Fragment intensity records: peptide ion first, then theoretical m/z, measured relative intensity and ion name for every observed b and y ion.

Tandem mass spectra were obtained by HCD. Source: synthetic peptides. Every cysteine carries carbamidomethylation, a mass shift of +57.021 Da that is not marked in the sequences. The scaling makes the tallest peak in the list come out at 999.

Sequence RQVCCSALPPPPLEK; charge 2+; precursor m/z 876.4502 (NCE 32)
(147.113 65) <y1>,
(276.155 64) <y2>,
(486.292 60) <y4>,
(488.229 70) <b8²⁺>,
(536.755 169) <b9²⁺>,
(583.345 250) <y5>,
(585.281 188) <b10²⁺>,
(633.808 77) <b11²⁺>,
(680.398 375) <y6>,
(777.451 462) <y7>,
(862.366 222) <b7>,
(975.450 999) <b8>,
(1072.503 215) <b9>

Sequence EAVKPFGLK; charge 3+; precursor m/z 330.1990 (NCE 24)
(147.113 184) <y1>,
(159.113 14) <y3²⁺>,
(260.197 59) <y2>,
(281.173 376) <y5²⁺>,
(317.218 381) <y3>,
(345.221 856) <y6²⁺>,
(394.755 308) <y7²⁺>,
(430.274 165) <y8²⁺>,
(464.287 221) <y4>,
(561.340 999) <y5>,
(689.434 56) <y6>

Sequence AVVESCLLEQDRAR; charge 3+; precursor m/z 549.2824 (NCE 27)
(171.113 252) <b2>,
(175.119 6) <y1>,
(201.632 2) <y3²⁺>,
(246.156 3) <y2>,
(259.146 1) <y4²⁺>,
(270.181 44) <b3>,
(323.175 5) <y5²⁺>,
(387.696 10) <y6²⁺>,
(399.224 10) <b4>,
(402.257 27) <y3>,
(444.238 19) <y7²⁺>,
(500.780 23) <y8²⁺>,
(517.284 1) <y4>,
(580.796 54) <y9²⁺>,
(624.312 398) <y10²⁺>,
(645.343 4) <y5>,
(688.833 502) <y11²⁺>,
(738.367 999) <y12²⁺>,
(759.371 1) <b7>,
(774.385 1) <y6>,
(787.901 16) <y13²⁺>

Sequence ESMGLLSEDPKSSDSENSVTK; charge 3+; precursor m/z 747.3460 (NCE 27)
(147.113 27) <y1>,
(217.082 109) <b2>,
(248.160 65) <y2>,
(405.144 36) <b4>,
(434.261 15) <y4>,
(518.228 60) <b5>,
(548.304 23) <y5>,
(591.286 32) <y11²⁺>,
(631.312 55) <b6>,
(639.812 719) <y12²⁺>,
(697.326 79) <y13²⁺>,
(761.847 129) <y14²⁺>,
(764.378 46) <y7>,
(805.363 886) <y15²⁺>,
(861.905 999) <y16²⁺>,
(879.405 36) <y8>,
(918.447 147) <y17²⁺>,
(946.958 484) <y18²⁺>,
(966.437 40) <y9>,
(1012.478 157) <y19²⁺>,
(1053.469 97) <y10>,
(1055.994 20) <y20²⁺>,
(1181.564 14) <y11>,
(1278.617 86) <y12>

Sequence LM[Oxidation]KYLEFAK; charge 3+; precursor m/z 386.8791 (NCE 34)
(147.113 999) <y1>,
(183.113 141) <y3²⁺>,
(218.150 305) <y2>,
(365.218 288) <y3>,
(494.261 222) <y4>,
(552.285 148) <b4>,
(607.345 138) <y5>,
(770.408 205) <y6>

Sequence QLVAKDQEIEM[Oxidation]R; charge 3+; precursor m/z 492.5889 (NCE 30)
(175.119 110) <y1>,
(226.102 89) <y3²⁺>,
(242.150 95) <b2>,
(282.644 20) <y4²⁺>,
(322.154 208) <y2>,
(451.197 627) <y3>,
(532.756 448) <y8²⁺>,
(564.281 479) <y4>,
(568.274 999) <y9²⁺>,
(617.808 796) <y10²⁺>,
(651.324 113) <b11²⁺>,
(655.377 74) <b6>,
(674.350 91) <y11²⁺>,
(693.324 239) <y5>,
(821.382 124) <y6>,
(936.409 246) <y7>,
(1064.504 21) <y8>

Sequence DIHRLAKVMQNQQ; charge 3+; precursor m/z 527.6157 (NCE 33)
(147.076 999) <y1>,
(229.118 83) <b2>,
(261.643 64) <b4²⁺>,
(275.135 55) <y2>,
(318.185 61) <b5²⁺>,
(353.703 77) <b6²⁺>,
(366.177 111) <b3>,
(389.178 26) <y3>,
(417.751 144) <b7²⁺>,
(467.285 211) <b8²⁺>,
(522.278 270) <b4>,
(530.284 111) <y9²⁺>,
(532.805 231) <b9²⁺>,
(596.835 452) <b10²⁺>,
(608.335 12) <y10²⁺>,
(635.362 110) <b5>,
(653.856 380) <b11²⁺>,
(676.864 76) <y11²⁺>,
(706.399 333) <b6>,
(717.885 212) <b12²⁺>,
(834.494 96) <b7>,
(933.563 69) <b8>,
(1064.603 33) <b9>,
(1192.662 12) <b10>

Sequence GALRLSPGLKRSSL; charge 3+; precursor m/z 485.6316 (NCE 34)
(129.066 140) <b2>,
(132.102 127) <y1>,
(199.629 64) <b4²⁺>,
(219.134 50) <y2>,
(242.150 22) <b3>,
(256.171 27) <b5²⁺>,
(295.685 143) <y5²⁺>,
(299.687 183) <b6²⁺>,
(306.166 6) <y3>,
(348.214 92) <b7²⁺>,
(352.227 156) <y6²⁺>,
(376.724 125) <b8²⁺>,
(380.737 66) <y7²⁺>,
(398.251 302) <b4>,
(429.264 804) <y8²⁺>,
(433.266 32) <b9²⁺>,
(462.267 317) <y4>,
(472.780 109) <y9²⁺>,
(511.335 192) <b5>,
(529.322 75) <y10²⁺>,
(575.364 57) <b11²⁺>,
(590.362 919) <y5>,
(598.367 999) <b6>,
(607.372 169) <y11²⁺>,
(618.880 20) <b12²⁺>,
(662.396 85) <b13²⁺>,
(663.914 374) <y12²⁺>,
(695.420 19) <b7>,
(699.433 29) <y13²⁺>,
(703.446 258) <y6>,
(752.441 641) <b8>,
(760.468 655) <y7>,
(857.520 324) <y8>,
(865.525 94) <b9>,
(944.552 40) <y9>,
(1057.636 10) <y10>

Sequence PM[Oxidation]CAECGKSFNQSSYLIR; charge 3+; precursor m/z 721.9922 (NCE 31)
(175.119 402) <y1>,
(245.095 676) <b2>,
(288.203 114) <y2>,
(401.287 140) <y3>,
(405.126 179) <b3>,
(476.163 176) <b4>,
(519.196 158) <b9²⁺>,
(564.350 193) <y4>,
(592.730 87) <b10²⁺>,
(605.206 257) <b5>,
(649.752 63) <b11²⁺>,
(651.382 400) <y5>,
(671.859 101) <y11²⁺>,
(700.370 145) <y12²⁺>,
(713.781 54) <b12²⁺>,
(738.414 959) <y6>,
(765.236 101) <b6>,
(780.385 339) <y13²⁺>,
(822.258 107) <b7>,
(844.907 273) <y14²⁺>,
(866.473 500) <y7>,
(880.425 391) <y15²⁺>,
(882.345 24) <b15²⁺>,
(950.353 85) <b8>,
(960.441 999) <y16²⁺>,
(980.516 565) <y8>,
(1033.958 266) <y17²⁺>,
(1037.385 36) <b9>,
(1127.584 411) <y9>,
(1184.453 23) <b10>,
(1214.616 612) <y10>,
(1342.711 46) <y11>,
(1399.733 106) <y12>,
(1559.763 44) <y13>

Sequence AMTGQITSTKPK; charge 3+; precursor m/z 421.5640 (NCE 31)
(147.113 235) <y1>,
(203.085 259) <b2>,
(244.166 505) <y2>,
(280.674 61) <y5²⁺>,
(304.133 28) <b3>,
(331.198 114) <y6²⁺>,
(372.261 88) <y3>,
(387.740 41) <y7²⁺>,
(451.769 35) <y8²⁺>,
(473.308 155) <y4>,
(480.280 135) <y9²⁺>,
(489.213 30) <b5>,
(530.803 391) <y10²⁺>,
(560.340 656) <y5>,
(596.324 48) <y11²⁺>,
(602.297 38) <b6>,
(661.388 999) <y6>,
(774.472 388) <y7>,
(902.531 42) <y8>,
(959.552 57) <y9>